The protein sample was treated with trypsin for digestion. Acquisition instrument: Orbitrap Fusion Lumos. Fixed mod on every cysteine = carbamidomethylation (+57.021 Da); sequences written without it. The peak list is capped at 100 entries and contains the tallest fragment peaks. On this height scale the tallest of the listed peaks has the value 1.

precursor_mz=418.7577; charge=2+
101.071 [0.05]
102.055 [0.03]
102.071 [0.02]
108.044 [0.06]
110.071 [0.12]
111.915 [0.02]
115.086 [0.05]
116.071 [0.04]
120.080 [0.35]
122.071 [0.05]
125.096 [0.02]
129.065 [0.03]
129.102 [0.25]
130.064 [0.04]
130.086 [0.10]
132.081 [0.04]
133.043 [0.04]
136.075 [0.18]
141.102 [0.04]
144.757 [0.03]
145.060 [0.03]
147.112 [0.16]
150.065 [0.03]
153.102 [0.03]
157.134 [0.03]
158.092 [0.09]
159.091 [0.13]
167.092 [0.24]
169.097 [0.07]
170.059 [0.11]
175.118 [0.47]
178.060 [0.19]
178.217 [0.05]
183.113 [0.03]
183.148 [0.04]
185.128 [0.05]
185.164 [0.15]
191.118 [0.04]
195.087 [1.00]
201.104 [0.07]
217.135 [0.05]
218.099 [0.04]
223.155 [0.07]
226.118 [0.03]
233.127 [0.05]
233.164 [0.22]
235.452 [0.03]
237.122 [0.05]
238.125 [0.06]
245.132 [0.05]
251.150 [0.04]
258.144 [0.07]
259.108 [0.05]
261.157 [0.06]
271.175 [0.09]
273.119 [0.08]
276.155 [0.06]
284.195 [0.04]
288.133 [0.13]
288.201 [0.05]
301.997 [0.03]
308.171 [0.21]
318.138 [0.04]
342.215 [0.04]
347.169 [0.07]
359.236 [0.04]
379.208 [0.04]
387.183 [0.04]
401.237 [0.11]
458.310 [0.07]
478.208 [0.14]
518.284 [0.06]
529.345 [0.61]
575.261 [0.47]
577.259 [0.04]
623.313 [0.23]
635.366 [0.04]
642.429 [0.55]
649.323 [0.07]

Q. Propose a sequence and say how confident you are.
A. GHIAVALR
Match confidence: 99%

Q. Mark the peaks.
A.
110.071,H immonium
157.134,internal-IA-CO
158.092,y1-NH3+
167.092,a2+
175.118,y1+
185.128,internal-IA
195.087,b2+
223.155,internal-HI-CO
251.150,internal-HI
271.175,y2-NH3+
284.195,internal-IAV
288.201,y2+
308.171,b3+
342.215,y3-NH3+
359.236,y3+
379.208,b4+
458.310,y4+
529.345,y5+
642.429,y6+

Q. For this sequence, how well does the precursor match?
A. The error is -2.4 ppm, given a calculated m/z of 418.7587.

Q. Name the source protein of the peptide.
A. Phosphatidylinositol 4-kinase alpha (PI4KA, P42356), residues 621 to 628.

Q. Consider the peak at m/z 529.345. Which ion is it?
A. m/z 529.345 corresponds to y5+, i.e. the last 5 residues (AVALR), charge 1+.

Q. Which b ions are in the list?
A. b2, b3 and b4.